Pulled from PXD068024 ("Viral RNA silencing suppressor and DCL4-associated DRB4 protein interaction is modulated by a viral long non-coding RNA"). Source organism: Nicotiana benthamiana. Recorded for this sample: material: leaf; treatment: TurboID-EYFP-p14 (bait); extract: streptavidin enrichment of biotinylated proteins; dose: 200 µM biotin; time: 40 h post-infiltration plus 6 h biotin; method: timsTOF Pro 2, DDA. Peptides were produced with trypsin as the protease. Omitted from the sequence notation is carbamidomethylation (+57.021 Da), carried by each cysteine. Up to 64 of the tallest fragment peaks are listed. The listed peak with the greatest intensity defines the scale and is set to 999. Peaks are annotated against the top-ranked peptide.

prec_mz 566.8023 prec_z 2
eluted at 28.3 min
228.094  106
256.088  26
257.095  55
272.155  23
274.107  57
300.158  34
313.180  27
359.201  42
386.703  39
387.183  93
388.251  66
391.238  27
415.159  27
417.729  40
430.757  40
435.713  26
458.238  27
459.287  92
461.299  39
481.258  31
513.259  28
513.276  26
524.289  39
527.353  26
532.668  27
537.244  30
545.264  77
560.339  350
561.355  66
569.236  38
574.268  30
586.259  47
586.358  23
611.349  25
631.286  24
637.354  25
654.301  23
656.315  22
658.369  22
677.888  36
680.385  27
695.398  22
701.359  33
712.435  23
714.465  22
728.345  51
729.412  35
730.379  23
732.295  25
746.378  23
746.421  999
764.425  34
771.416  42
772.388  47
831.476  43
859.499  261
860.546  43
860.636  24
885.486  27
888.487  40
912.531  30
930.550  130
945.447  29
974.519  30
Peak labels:
- b3-H2O, 256.09
- b3, 274.11
- b4, 387.18
- y3, 388.25
- SALW internal, 458.24
- y4, 459.29
- y5, 560.34
- b6-H2O, 656.32
- y6, 746.42
- y7, 859.50
- y8-H2O, 912.53
- y8, 930.55
Ranking: {"DSALWTAIQK": "confident, 99%"}
Molecular formula: C51H81N13O16; Explained intensity: 54%; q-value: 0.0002